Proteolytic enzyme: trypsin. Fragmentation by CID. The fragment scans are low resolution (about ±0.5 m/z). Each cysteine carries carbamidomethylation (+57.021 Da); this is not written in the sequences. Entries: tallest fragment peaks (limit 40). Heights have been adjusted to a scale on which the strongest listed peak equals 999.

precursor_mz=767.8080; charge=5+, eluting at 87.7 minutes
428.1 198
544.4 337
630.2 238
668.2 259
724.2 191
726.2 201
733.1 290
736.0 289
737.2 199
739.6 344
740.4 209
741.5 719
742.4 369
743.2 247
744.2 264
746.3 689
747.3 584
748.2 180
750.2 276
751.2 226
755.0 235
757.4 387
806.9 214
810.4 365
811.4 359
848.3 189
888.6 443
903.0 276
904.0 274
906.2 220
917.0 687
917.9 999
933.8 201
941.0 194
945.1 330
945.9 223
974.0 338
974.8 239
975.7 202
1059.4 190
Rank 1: unassigned